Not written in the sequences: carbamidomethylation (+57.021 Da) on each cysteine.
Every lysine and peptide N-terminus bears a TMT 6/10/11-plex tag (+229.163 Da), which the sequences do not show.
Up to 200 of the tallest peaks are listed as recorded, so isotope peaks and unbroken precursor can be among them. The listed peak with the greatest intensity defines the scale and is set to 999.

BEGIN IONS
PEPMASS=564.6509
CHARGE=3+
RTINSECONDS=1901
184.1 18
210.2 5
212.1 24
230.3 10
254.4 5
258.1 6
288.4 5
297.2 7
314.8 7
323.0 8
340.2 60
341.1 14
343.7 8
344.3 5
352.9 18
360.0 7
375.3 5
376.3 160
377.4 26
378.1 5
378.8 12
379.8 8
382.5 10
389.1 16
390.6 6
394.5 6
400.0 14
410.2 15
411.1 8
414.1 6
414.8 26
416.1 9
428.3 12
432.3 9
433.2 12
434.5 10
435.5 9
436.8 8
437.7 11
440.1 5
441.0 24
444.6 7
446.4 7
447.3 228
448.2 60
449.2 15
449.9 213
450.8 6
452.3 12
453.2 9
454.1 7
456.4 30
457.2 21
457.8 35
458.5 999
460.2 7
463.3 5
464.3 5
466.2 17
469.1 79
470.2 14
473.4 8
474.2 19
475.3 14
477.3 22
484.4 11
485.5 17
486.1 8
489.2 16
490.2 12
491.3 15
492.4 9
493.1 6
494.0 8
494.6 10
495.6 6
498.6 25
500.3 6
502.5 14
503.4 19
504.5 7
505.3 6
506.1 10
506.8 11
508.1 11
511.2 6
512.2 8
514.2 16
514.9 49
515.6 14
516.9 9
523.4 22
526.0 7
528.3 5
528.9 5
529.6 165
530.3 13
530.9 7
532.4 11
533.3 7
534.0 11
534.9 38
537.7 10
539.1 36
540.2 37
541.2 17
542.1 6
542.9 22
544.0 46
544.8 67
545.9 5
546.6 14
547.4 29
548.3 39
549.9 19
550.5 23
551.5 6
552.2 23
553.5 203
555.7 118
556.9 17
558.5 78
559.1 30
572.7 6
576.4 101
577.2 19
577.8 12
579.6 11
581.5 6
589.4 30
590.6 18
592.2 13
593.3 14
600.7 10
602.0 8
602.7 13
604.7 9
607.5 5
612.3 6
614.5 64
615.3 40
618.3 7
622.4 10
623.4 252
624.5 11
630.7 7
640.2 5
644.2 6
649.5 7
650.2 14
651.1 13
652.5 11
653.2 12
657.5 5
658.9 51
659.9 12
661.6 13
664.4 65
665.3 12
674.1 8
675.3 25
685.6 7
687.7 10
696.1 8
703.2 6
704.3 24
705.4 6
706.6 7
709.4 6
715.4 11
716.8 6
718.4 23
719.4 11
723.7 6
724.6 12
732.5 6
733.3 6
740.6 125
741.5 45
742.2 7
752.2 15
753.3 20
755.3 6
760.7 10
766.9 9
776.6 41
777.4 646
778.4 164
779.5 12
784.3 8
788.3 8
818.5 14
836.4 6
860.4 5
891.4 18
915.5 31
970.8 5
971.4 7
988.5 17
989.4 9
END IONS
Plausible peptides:
1) TDFALPNQEAK (prob. 99%)
PTMs: only the fixed ones
Cleavages seen: 5 of 10
Protein: Volume-regulated anion channel subunit LRRC8D (LRRC8D, Q7L1W4)
Residues: 118-128
Neutral mass: 1690.931 Da
Interpreted peaks:
y1	376.3
y1 iso1	377.4
y2	447.3
y2 iso1	448.2
y6++	458.5
y7++	514.9
y3	576.4
y3 iso1	577.2
b9++	623.4
b10++	658.9
b4	664.4
b4 iso1	665.3
b5	777.4
b5 iso1	778.4
y6	915.5

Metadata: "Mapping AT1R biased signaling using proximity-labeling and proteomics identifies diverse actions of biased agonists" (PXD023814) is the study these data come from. Material from Homo sapiens was analysed. The sample: material: cells (streptavidin-enriched proximity-labeled proteins); genotype: doxycycline-inducible AT1R-APEX overexpression; extract: biotin-streptavidin enrichment; method: TMT multiplexed labeling, Orbitrap. Digestion of the proteins employed trypsin. Peptides were fragmented with CID. Fragment m/z values are accurate only to about 0.5.